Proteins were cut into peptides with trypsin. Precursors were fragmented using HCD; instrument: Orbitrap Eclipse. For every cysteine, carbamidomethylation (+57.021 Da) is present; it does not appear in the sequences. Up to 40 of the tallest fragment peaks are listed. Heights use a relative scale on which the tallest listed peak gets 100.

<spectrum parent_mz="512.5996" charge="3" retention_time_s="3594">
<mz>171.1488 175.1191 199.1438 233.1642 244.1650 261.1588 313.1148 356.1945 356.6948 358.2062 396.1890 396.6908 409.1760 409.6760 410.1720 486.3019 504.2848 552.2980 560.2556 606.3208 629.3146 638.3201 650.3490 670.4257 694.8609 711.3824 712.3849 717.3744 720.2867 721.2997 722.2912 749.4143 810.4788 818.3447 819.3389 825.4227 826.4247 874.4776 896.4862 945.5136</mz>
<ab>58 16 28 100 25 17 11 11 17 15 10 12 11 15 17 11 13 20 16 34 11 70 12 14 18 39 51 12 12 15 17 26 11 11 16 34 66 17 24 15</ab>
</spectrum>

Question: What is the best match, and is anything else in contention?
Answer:
#1 FLGDSAAGM[+15.9949]AIKNPK (99%)

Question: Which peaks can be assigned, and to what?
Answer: 233.1642: a2, 638.3201: y13²⁺, 606.3208: y13-CH4SO²⁺, 244.1650: y2, 552.2980: y11²⁺, 694.8609: y14²⁺, 874.4776: y8, 261.1588: b2, 945.5136: y9, 358.2062: y3, 670.4257: y6, 810.4788: y8-CH4SO, 486.3019: y4, 629.3146: y13-H2O²⁺

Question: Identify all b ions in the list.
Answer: b2.

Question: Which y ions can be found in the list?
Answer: y2, y3, y4, y6, y8, y9, y11, y13 and y14.

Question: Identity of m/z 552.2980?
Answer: Ion: y11²⁺. m/z: 552.2980. Corresponds to the last 11 residues (SAAGMAIKNPK), charge 2+.